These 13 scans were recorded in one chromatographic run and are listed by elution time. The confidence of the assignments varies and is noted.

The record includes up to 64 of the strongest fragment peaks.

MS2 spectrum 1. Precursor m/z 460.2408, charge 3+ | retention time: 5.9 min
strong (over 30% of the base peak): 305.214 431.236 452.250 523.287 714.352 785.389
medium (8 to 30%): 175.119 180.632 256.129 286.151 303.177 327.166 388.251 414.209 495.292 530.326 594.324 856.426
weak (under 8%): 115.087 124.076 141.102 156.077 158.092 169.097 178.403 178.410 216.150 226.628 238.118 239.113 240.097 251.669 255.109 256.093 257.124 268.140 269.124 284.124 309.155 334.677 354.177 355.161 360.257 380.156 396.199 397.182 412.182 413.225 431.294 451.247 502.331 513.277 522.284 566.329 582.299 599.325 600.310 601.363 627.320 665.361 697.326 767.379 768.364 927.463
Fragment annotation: y1 = 175.119 | y2 = 303.177 | y3 = 431.236 | y5 = 599.325 | y6 = 714.352 | y7 = 785.389 | y8 = 856.426 | y9 = 927.463 | b1 = 452.250 | b2 = 523.287 | b3 = 594.324 | b4 = 665.361 | y1-NH3 = 158.092 | y2-NH3 = 286.151 | y3-H2O = 413.225 | y3-NH3 = 414.209 | y4-NH3 = 513.277 | y5-NH3 = 582.299 | y6-NH3 = 697.326 | y7-H2O = 767.379 | y7-NH3 = 768.364 | b3-CH4SO = 530.326 | b4-CH4SO = 601.363 | a2 = 495.292 | a3 = 566.329 | internal S[-18.0106]V-CO = 141.102 | internal S[-18.0106]V = 169.097 | internal ADS[-18.0106] = 256.093 | internal QQ = 257.124 | internal DS[-18.0106]V = 284.124 | internal ADS[-18.0106]V = 355.161 | internal DS[-18.0106]VQ = 412.182 | tag ion = 305.214
Candidates, best first:
1. [+304.2071]-M[+15.9949]AAADS[-18.0106]VQQR: likely
2. [+304.2071]-M[+15.9949]AAAD[-18.0106]SVQQR: long shot
The fragments leave the site open.
Organism: Homo sapiens
Precursor neutral mass: 1377.701 Da

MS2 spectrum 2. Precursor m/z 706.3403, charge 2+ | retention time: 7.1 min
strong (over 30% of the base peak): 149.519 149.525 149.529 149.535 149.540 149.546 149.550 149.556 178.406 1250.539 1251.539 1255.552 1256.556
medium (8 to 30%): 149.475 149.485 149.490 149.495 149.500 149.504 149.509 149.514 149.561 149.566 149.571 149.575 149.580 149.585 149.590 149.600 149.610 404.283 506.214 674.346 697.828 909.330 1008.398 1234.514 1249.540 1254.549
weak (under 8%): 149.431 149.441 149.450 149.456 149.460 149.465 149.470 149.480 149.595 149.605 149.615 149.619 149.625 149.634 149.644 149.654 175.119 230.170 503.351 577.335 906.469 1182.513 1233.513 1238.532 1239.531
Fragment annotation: y1 = 175.119 | y4 = 506.214 | y7 = 909.330 | y8 = 1008.398 | b1 = 404.283 | b2 = 503.351 | b5 = 906.469 | precursor-NH3++ = 697.828
Candidates, best first:
1. [+304.2071]-VVC[+57.0215]NEC[+57.0215]GNR: toss-up
Precursor neutral mass: 1410.666 Da

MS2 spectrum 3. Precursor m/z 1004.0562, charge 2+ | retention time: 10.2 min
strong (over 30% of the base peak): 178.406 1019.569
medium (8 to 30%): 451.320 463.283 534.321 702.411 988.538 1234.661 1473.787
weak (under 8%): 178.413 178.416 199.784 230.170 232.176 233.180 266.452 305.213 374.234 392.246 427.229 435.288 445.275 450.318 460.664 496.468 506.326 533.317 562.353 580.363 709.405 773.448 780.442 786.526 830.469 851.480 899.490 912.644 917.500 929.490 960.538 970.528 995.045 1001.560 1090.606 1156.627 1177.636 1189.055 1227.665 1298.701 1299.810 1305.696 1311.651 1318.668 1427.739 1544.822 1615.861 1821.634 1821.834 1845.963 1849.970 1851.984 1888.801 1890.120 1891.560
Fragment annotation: y1 = 451.320 | y2 = 580.363 | y3 = 709.405 | y4 = 780.442 | y5 = 851.480 | y7 = 1019.569 | y8 = 1090.606 | y9 = 1177.636 | y10 = 1234.661 | y11 = 1305.696 | y13 = 1473.787 | y14 = 1544.822 | y15 = 1615.861 | b1 = 392.246 | b2 = 463.283 | b3 = 534.321 | b5 = 702.411 | b6 = 773.448 | b7 = 830.469 | b8 = 917.500 | b9 = 988.538 | b11 = 1156.627 | b12 = 1227.665 | b13 = 1298.701 | b14 = 1427.739 | y2-H2O = 562.353 | y7-H2O = 1001.560 | b2-H2O = 445.275 | b8-H2O = 899.490 | b9-H2O = 970.528 | a2 = 435.288 | a3 = 506.326 | a9 = 960.538 | precursor-H2O++ = 995.045 | tag ion = 305.213
Candidates, best first:
1. [+304.2071]-SAAPAAGSAPAAAEEK[+304.2071]: near certain
Mods: a TMTpro tag on the N-terminus and a TMTpro tag on K16
Organism: Homo sapiens
Precursor neutral mass: 2006.098 Da
Order taken from the database: P4-A5, P10-A11

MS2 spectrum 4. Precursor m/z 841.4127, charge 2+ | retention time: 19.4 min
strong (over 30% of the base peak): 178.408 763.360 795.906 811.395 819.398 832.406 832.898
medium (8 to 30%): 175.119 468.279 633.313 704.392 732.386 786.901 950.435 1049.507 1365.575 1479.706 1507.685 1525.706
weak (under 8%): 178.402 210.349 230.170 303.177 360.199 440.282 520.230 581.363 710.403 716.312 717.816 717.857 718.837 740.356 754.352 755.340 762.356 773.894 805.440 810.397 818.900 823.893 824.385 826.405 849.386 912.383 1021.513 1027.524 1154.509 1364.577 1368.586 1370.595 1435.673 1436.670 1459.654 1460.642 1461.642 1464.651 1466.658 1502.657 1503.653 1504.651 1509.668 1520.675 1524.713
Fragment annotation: y1 = 175.119 | y3 = 303.177 | y4 = 360.199 | y5 = 520.230 | y6 = 633.313 | y7 = 762.356 | y8 = 849.386 | y9 = 950.435 | b1 = 468.279 | b2 = 581.363 | b3 = 732.386 | b6 = 1049.507 | b10 = 1436.670 | a1 = 440.282 | a3 = 704.392 | a6 = 1021.513 | precursor-H2O++ = 832.406 | precursor-NH3++ = 832.898
Candidates, best first:
1. [+304.2071]-YIETSELC[+57.0215]GGAR plus a sodium ion in place of a proton (+21.982 Da), site not determined: very likely
Organism: Homo sapiens
Precursor neutral mass: 1680.811 Da

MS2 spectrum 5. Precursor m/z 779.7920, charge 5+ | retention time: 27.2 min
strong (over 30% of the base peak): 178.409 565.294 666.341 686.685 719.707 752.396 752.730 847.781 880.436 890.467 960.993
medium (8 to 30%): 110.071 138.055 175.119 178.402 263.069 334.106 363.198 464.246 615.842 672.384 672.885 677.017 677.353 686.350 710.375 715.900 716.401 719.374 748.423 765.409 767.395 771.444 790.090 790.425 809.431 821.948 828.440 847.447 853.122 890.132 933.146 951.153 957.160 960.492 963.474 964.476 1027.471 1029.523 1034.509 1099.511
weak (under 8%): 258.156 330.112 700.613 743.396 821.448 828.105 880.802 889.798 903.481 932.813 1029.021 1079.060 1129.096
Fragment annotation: y1 = 175.119 | y3 = 363.198 | y4 = 464.246 | y5 = 565.294 | y6 = 666.341 | y7 = 765.409 | y8 = 880.436 | y9 = 1027.471 | b9++ = 615.842 | b10++ = 672.384 | b11++ = 715.900 | b13++ = 821.448 | b15++ = 960.492 | b16++ = 1029.021 | b16+++ = 686.350 | b17+++ = 719.374 | b18+++ = 752.396 | b19+++ = 790.090 | b21+++ = 828.105 | b23+++ = 889.798 | b24+++ = 932.813 | y2-H2O = 258.156 | y9-CH4SO = 963.474 | y10-CH4SO = 1034.509 | internal AM[+15.9949]D = 334.106 | imm H = 110.071 | b10++ isotope = 672.885 | b16+++ isotope = 686.685 | b11++ isotope = 716.401 | b17+++ isotope = 719.707 | b18+++ isotope = 752.730 | b19+++ isotope = 790.425 | b13++ isotope = 821.948 | b21+++ isotope = 828.440 | b23+++ isotope = 890.132 | b23+++ 2nd isotope = 890.467 | b24+++ isotope = 933.146 | b15++ isotope = 960.993 | y9-CH4SO isotope = 964.476 | b16++ isotope = 1029.523
Candidates, best first:
1. [+304.2071]-TERPVNSAALSPNYDHVVLGGGQEAM[+15.9949]DVTTTSTR via the M+1 peak: near certain
Mods: a TMTpro tag on the N-terminus and oxidation on M26
Organism: Homo sapiens
Precursor neutral mass: 3893.924 Da (M+1 peak)
Order taken from the database: T1-A9, P12-N13, Y14-D15, G22-Q23, S32-T33

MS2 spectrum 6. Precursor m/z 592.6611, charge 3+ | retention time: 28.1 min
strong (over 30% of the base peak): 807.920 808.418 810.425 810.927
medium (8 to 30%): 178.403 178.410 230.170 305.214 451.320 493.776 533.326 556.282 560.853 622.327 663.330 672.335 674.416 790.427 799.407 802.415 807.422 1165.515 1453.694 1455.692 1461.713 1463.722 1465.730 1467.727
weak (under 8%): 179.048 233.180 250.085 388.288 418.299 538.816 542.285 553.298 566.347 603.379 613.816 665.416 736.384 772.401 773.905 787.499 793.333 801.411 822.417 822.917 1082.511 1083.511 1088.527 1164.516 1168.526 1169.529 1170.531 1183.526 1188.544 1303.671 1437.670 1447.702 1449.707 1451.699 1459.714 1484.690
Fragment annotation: y1 = 451.320 | y2 = 566.347 | y3 = 665.416 | y6++ = 493.776 | y8++ = 622.327 | b1 = 418.299 | b2 = 533.326 | b4 = 790.427 | y4-NH3 = 799.407 | y8-NH3++ = 613.816 | tag ion = 305.214
Candidates, best first:
1. [+304.2071]-LDQEVAEVDK[+304.2071] plus a sodium ion in place of a proton (+21.982 Da), site not determined: toss-up
Precursor neutral mass: 1774.961 Da

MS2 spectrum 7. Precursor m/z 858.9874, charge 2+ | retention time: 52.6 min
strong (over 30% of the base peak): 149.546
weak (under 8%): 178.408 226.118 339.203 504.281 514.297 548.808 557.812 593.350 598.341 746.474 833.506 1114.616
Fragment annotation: y4 = 504.281 | b4 = 746.474 | b5 = 833.506 | b7++ = 514.297 | b8 = 1114.616 | b8++ = 557.812 | b8-H2O++ = 548.808 | b9-H2O++ = 598.341
Candidates, best first:
1. [+304.2071]-QTLVSHGSVPQLF: very likely
Mods: a TMTpro tag on the N-terminus
Organism: Homo sapiens
Precursor neutral mass: 1715.960 Da
Order taken from the database: Q1-V4, H6-G7, P10-F13

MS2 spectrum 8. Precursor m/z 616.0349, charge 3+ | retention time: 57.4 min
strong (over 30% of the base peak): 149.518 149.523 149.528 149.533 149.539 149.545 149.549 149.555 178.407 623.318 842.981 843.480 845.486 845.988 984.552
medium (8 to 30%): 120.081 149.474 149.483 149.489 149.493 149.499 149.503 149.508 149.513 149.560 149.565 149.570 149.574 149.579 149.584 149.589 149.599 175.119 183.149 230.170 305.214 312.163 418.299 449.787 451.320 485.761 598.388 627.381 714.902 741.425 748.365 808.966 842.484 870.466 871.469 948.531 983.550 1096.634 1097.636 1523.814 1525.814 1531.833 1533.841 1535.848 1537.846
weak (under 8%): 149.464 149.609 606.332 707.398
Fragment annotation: none made
Candidates, best first: no confident match
Precursor neutral mass: 1845.083 Da

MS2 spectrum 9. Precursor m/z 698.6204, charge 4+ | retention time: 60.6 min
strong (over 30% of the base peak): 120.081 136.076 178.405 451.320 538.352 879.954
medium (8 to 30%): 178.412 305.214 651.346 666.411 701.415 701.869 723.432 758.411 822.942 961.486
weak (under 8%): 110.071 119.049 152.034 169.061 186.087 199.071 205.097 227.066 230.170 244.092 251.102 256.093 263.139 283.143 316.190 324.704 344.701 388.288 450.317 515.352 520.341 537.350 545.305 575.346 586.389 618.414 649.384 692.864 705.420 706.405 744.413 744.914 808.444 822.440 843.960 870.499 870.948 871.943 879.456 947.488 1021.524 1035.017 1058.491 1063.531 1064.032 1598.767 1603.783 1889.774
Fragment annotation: y1 = 451.320 | y2 = 538.352 | y3 = 666.411 | y4 = 723.432 | y5 = 870.499 | b2 = 515.352 | b3 = 586.389 | b4 = 701.415 | b7++ = 545.305 | b9++ = 651.346 | b10++ = 701.869 | b11++ = 758.411 | b12++ = 822.440 | b13++ = 879.954 | b14++ = 961.486 | b15++ = 1035.017 | b16++ = 1063.531 | y2-H2O = 520.341 | y3-NH3 = 649.384 | y3-H2O++ = 324.704 | y4-H2O = 705.420 | y4-NH3 = 706.405 | b10-H2O++ = 692.864 | b13-H2O++ = 870.948 | internal GQ = 186.087 | internal FG = 205.097 | internal QD = 244.092 | imm F = 120.081 | imm Y = 136.076 | tag ion = 305.214 | b12++ isotope = 822.942 | b16++ isotope = 1064.032
Candidates, best first:
1. [+304.2071]-PLADTMRPDTLQDYFGQSK[+304.2071]: near certain
Mods: a TMTpro tag on the N-terminus and a TMTpro tag on K19
Organism: Homo sapiens
Precursor neutral mass: 2790.452 Da
Order taken from the database: P1-L2, T5-R7, P8-D9

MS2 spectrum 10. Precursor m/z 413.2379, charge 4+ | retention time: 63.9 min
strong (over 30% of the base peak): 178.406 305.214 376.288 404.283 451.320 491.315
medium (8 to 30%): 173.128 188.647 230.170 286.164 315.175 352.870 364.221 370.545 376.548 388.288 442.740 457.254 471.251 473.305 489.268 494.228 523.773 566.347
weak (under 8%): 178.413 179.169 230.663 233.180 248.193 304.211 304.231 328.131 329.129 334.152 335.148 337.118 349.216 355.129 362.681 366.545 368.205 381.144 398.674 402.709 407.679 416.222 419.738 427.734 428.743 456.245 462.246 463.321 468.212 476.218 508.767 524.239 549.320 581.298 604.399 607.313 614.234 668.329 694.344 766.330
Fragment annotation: y1 = 451.320 | y4++ = 402.709 | y6++ = 523.773 | b1 = 404.283 | b2 = 491.315 | b3 = 604.399 | b2-H2O = 473.305 | a1 = 376.288 | a2 = 463.321 | tag ion = 305.214
Candidates, best first:
1. [+304.2071]-VSILESLDK[+304.2071] with a calcium ion in place of two protons (+37.947 Da) (unlocalised): very likely
Organism: Homo sapiens
Precursor neutral mass: 1648.922 Da

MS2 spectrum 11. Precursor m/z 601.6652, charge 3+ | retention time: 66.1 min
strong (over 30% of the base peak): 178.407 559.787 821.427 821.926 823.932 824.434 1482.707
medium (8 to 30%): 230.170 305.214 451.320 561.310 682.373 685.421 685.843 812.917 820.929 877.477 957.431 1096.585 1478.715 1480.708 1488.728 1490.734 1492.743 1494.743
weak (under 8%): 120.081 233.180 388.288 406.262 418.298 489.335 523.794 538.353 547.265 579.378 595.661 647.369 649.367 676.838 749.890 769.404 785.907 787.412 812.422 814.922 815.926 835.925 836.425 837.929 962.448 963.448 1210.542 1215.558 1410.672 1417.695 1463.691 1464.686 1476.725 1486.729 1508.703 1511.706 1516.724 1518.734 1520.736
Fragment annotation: y1 = 451.320 | y2 = 538.353 | y3 = 685.421 | y7++ = 561.310 | b1 = 406.262 | b3 = 682.373 | b4 = 769.404 | precursor-H2O+++ = 595.661 | imm F = 120.081 | tag ion = 305.214
Candidates, best first:
1. [+304.2071]-TFESLVDFSK[+304.2071] plus a sodium ion in place of a proton (+21.982 Da), site not determined: toss-up
Precursor neutral mass: 1801.974 Da

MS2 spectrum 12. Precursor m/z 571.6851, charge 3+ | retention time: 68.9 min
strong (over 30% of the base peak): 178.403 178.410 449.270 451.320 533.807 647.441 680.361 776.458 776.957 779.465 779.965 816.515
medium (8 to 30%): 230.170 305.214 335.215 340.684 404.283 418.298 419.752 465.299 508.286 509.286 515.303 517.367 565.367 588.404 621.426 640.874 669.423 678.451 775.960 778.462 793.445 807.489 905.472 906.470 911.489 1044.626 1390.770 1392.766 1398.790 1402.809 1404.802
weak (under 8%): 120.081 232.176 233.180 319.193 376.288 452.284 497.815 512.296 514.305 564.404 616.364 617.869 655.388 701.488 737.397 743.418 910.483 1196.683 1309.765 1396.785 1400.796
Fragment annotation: none made
Candidates, best first: unknown
Precursor neutral mass: 1712.033 Da

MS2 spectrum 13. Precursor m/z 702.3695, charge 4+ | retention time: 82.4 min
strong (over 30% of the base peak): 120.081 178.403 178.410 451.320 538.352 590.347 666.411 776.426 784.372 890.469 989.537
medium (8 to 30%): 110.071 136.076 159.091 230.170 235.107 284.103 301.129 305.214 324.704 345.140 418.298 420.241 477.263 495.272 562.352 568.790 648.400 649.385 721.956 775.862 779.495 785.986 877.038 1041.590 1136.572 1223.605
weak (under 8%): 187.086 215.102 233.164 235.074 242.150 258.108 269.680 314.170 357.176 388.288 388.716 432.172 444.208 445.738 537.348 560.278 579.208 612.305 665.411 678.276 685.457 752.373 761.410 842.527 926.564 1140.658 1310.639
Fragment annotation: y1 = 451.320 | y2 = 538.352 | y2++ = 269.680 | y3 = 666.411 | y4 = 779.495 | y5 = 926.564 | y6 = 1041.590 | y7 = 1140.658 | b1 = 420.241 | b2 = 477.263 | b3 = 590.347 | b4 = 776.426 | b5 = 890.469 | b6 = 989.537 | b7 = 1136.572 | b8 = 1223.605 | b9 = 1310.639 | y3-H2O = 648.400 | y3-NH3 = 649.385 | y3-H2O++ = 324.704 | a3 = 562.352 | internal VD = 215.102 | internal M[+15.9949]S = 235.074 | internal IQ = 242.150 | internal QE = 258.108 | internal WN = 301.129 | internal VVD = 314.170 | internal SQE = 345.140 | internal QEV = 357.176 | internal SSQE = 432.172 | internal SQEV = 444.208 | imm F = 120.081 | imm W = 159.091 | tag ion = 305.214
Candidates, best first:
1. [+304.2071]-DGIWNVM[+15.9949]SSQEVVDFIQSK[+304.2071]: near certain
Mods: a TMTpro tag on the N-terminus, oxidation on M7 and a TMTpro tag on K19
Organism: Homo sapiens
Precursor neutral mass: 2805.449 Da
Order taken from the database: Q10-V12

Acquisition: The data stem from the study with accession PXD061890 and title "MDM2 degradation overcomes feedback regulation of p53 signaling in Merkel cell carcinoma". Biological source: Homo sapiens. Digest: trypsin. Acquisition details: instrument Orbitrap Fusion Lumos, fragmentation HCD.